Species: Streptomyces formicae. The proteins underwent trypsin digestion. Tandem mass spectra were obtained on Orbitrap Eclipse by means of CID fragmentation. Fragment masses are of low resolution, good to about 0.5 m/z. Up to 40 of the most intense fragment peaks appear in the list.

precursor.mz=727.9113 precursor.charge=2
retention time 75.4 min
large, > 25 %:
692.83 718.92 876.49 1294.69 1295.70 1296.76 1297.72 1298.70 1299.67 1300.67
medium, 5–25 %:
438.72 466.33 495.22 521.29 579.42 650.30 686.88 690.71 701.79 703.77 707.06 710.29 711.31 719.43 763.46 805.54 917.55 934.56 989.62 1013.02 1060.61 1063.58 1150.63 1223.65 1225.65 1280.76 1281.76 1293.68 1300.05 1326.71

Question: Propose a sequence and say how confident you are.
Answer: (+304.21)-SEELLLAYGR, 0.99

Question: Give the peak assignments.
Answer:
  466.33 y4
  579.42 y5
  805.54 y7
  934.56 y8
  1063.58 y9
  521.29 b2
  650.30 b3
  763.46 b4
  876.49 b5
  989.62 b6
  1060.61 b7
  1223.65 b8
  1280.76 b9
  917.55 y8-NH3
  718.92 precursor-H2O++
  1281.76 b9 isotope